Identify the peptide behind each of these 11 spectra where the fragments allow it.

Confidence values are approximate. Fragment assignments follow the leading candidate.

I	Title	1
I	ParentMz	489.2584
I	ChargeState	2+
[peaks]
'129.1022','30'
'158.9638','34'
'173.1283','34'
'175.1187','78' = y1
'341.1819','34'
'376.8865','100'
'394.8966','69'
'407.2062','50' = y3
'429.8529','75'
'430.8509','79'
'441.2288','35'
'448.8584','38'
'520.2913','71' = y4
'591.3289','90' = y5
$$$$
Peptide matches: {"EGSLAITMR": "99%"}
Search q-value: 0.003
Measured neutral mass: 976.502 Da

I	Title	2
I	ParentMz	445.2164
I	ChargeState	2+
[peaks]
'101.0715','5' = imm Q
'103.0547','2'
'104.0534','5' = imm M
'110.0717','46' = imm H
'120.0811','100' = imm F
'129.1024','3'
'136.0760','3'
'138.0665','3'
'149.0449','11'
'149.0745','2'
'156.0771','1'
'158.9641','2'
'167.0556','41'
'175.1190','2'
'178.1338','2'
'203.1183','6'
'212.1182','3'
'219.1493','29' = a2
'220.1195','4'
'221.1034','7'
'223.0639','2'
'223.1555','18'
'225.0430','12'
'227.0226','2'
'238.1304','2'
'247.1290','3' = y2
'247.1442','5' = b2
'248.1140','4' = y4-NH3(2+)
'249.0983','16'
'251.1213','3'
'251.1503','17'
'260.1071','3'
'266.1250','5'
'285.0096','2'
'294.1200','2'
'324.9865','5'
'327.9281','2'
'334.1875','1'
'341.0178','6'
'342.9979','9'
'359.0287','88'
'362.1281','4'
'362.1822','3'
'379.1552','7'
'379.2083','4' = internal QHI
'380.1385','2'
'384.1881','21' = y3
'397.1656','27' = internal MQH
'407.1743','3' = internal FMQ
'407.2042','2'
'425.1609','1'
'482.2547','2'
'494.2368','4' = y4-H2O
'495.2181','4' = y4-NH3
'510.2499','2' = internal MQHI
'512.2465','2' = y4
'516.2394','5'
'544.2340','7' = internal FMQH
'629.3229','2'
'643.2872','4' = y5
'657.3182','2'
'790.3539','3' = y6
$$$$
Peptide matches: {"VFMQHID": "85%"}
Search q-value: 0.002
Measured neutral mass: 888.418 Da

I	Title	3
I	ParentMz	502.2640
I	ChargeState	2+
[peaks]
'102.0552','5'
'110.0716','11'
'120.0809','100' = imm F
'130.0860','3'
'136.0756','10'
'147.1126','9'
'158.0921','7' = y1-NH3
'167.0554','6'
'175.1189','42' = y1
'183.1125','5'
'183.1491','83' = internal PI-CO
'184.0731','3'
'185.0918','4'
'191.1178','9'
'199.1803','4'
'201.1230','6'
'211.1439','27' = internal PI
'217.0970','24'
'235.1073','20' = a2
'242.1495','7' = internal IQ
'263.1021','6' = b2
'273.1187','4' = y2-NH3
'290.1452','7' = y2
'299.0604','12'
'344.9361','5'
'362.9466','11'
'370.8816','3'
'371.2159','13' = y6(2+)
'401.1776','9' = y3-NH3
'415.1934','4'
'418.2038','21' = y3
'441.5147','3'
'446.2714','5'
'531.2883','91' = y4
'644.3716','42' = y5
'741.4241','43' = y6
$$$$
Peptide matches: {"FDPIIQDR": "99%"}
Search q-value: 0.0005
Measured neutral mass: 1002.513 Da

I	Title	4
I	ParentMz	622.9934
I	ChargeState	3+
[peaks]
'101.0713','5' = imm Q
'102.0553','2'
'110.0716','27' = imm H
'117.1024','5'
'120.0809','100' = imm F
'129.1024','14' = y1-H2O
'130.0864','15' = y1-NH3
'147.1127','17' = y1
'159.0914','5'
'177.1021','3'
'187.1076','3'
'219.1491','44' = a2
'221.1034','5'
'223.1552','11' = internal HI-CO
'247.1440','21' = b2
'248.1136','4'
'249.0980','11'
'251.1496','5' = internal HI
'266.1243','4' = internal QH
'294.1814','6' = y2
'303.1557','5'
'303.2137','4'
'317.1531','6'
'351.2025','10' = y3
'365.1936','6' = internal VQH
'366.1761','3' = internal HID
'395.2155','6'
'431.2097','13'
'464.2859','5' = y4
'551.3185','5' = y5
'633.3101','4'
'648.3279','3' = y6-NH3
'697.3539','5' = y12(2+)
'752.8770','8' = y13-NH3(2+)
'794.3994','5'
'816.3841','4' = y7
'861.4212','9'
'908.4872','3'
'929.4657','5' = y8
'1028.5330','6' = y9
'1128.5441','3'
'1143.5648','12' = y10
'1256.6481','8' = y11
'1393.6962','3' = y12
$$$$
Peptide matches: {"VFVQHIDVLENSLGFK and a sodium ion in place of a proton (+21.982 Da), position not fixed by the fragments": "90%"}
Measured neutral mass: 1865.958 Da

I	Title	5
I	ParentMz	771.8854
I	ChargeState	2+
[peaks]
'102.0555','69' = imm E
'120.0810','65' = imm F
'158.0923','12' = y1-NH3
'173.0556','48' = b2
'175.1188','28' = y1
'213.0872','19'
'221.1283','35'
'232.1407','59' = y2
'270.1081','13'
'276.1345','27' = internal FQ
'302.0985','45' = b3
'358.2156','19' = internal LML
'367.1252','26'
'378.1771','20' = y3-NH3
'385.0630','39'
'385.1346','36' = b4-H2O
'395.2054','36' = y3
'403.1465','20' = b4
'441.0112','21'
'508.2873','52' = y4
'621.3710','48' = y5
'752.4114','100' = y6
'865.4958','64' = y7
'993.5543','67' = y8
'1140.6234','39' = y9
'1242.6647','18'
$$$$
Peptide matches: {"N(+0.98)GETFQLMLLYGR": "98%"}
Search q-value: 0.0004
Measured neutral mass: 1541.756 Da

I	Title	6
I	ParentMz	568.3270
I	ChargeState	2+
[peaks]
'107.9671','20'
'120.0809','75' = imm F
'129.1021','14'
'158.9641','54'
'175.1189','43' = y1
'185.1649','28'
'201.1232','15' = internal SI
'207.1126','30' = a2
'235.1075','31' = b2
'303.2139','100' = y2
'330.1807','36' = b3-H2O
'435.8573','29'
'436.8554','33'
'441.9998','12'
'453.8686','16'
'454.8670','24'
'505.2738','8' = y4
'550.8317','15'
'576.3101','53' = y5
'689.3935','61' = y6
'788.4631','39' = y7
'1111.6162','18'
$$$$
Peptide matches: {"FSIVLASDKR": "99%"}
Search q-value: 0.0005
Measured neutral mass: 1134.639 Da

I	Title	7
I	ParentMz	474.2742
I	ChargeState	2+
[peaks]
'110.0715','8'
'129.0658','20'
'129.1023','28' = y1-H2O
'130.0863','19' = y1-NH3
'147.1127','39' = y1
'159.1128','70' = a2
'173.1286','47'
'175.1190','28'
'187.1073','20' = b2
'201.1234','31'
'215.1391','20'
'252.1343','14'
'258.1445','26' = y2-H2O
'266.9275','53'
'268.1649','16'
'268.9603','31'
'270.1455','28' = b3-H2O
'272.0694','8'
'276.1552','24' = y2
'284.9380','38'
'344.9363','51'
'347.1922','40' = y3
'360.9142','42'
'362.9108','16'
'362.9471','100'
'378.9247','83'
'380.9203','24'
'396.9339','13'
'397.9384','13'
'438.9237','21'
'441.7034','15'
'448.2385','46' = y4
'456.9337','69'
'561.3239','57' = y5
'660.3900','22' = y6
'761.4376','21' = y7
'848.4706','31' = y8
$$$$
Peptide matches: {"VSTVLTAQ(+0.98)K": "99%"}
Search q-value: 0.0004
Measured neutral mass: 946.534 Da

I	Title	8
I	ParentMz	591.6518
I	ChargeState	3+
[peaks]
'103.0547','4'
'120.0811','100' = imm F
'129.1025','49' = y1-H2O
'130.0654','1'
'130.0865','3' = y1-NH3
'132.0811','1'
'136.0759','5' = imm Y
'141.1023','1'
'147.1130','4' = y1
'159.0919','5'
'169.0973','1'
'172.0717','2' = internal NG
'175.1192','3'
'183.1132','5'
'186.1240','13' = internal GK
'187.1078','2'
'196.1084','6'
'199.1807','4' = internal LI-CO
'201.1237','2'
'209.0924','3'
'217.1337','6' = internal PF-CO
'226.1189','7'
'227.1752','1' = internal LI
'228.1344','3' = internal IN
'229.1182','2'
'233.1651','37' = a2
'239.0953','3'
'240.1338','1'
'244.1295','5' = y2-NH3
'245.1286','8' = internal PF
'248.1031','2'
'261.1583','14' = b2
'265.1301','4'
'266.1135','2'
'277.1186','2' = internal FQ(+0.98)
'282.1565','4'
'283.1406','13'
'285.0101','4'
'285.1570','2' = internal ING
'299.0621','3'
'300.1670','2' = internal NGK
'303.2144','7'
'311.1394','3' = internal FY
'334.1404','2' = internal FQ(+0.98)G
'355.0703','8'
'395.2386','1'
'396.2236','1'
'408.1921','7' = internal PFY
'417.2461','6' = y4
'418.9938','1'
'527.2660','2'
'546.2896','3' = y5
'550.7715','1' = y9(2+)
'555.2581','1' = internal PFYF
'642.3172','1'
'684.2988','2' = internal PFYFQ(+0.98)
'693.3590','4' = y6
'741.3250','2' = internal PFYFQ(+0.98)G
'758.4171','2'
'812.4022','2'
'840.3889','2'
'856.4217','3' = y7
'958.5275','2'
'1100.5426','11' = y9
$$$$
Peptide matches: {"FLINGKPFYFQ(+0.98)GVNK": "95%"}
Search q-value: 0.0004
Measured neutral mass: 1771.934 Da

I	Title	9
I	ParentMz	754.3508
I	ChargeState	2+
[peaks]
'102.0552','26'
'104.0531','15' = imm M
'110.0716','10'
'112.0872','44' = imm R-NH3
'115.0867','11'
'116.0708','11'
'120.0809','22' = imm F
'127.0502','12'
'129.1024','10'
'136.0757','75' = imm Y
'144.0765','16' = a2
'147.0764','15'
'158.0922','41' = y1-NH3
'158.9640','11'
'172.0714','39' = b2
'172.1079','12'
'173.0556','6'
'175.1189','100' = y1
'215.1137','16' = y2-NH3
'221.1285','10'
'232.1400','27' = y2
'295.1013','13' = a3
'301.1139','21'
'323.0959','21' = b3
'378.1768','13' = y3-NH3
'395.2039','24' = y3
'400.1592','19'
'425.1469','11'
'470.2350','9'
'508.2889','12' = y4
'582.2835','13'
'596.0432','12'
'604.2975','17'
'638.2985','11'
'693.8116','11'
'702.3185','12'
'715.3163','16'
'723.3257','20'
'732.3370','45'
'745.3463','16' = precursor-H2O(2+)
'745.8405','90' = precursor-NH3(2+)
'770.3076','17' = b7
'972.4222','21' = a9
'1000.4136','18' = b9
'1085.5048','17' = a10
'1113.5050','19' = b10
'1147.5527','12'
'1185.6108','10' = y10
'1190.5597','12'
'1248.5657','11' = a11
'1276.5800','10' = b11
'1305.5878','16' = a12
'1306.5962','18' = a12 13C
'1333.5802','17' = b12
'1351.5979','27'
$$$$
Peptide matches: {"NGETFQAMVLYGR with a sodium ion in place of a proton (+21.982 Da); the site is not settled": "90%"}
Measured neutral mass: 1506.687 Da

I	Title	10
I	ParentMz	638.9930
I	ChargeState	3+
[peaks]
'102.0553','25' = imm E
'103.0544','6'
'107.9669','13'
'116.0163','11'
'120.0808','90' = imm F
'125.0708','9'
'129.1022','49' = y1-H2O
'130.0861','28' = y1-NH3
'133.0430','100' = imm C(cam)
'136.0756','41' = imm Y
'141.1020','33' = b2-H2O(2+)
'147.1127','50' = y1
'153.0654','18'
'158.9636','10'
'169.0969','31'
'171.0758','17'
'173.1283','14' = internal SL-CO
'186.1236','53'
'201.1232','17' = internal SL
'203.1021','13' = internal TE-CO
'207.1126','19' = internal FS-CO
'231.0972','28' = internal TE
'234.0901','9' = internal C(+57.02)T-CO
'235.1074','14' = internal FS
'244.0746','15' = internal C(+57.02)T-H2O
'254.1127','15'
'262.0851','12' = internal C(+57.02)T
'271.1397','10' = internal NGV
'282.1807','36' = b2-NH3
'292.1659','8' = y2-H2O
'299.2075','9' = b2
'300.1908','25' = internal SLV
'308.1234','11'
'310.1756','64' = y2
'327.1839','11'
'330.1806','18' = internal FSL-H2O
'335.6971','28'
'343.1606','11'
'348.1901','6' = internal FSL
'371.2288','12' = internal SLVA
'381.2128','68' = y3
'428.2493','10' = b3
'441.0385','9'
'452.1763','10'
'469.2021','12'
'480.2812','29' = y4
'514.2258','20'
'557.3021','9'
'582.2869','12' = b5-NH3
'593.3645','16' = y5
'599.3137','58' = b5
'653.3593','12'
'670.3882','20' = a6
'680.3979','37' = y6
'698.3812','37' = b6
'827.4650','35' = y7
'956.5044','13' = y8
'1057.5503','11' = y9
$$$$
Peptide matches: {"(+57.02)-IKENGVC(+57.02)TEFSLVAYK": "75%"}
Measured neutral mass: 1913.957 Da

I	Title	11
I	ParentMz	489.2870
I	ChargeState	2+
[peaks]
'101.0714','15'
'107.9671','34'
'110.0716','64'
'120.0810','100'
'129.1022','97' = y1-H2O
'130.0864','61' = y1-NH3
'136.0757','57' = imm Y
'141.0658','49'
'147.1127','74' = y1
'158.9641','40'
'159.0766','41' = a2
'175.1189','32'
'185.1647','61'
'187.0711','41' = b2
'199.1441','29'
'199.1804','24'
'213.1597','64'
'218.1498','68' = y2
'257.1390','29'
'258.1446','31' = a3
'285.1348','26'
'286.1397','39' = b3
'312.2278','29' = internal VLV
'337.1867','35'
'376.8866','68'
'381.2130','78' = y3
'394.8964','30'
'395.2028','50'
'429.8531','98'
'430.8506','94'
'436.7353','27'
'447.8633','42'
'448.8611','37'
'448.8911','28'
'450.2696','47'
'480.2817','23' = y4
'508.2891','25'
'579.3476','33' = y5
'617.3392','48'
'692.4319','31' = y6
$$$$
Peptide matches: {"ADVLVVYAK": "99%"}
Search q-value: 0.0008
Measured neutral mass: 976.559 Da

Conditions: Taxon: Rattus norvegicus. Digested with trypsin.